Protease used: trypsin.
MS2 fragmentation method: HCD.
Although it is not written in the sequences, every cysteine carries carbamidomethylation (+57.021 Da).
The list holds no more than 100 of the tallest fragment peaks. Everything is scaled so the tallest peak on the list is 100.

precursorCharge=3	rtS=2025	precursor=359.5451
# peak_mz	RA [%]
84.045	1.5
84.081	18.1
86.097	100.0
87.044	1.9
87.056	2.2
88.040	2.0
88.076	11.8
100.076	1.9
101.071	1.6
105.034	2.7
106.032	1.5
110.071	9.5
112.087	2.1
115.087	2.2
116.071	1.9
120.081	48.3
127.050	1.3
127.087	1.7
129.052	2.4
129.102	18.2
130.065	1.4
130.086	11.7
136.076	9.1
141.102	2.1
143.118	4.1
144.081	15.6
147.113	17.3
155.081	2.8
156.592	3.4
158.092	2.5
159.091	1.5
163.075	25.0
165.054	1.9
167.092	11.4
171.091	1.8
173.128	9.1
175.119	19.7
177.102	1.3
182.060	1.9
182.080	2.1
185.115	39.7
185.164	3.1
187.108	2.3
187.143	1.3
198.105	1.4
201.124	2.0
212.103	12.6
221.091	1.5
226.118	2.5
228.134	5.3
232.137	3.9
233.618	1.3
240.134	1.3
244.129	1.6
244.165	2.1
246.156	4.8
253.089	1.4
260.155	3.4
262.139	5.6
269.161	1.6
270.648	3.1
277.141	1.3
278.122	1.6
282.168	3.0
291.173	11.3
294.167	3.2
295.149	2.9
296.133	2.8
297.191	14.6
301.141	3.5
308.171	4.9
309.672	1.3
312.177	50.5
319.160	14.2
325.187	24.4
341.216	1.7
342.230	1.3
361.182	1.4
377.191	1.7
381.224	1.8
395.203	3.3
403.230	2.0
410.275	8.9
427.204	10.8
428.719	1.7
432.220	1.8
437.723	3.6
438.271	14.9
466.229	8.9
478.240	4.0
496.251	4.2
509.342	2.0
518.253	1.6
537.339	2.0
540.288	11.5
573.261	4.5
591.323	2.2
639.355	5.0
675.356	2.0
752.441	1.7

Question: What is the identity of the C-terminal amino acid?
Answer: R = arginine.

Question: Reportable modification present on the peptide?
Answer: Modifications to report: none.

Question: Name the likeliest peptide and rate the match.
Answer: PGGLLVIDHR (confident)

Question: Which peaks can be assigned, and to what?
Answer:
- imm. L/I, 86.097
- imm. D, 88.040
- imm. H, 110.071
- imm. R-NH3, 112.087
- a2, 127.087
- b2, 155.081
- y2^2, 156.592
- y1-NH3, 158.092
- y1, 175.119
- b3, 212.103
- int. GGL, 228.134
- y4^2, 270.648
- y2-H2O, 294.167
- y2-NH3, 295.149
- a4, 297.191
- y2, 312.177
- b4, 325.187
- int. GGLL, 341.216
- a5, 410.275
- y3, 427.204
- b5, 438.271
- a6, 509.342
- b6, 537.339
- y4, 540.288
- y5, 639.355
- y6, 752.441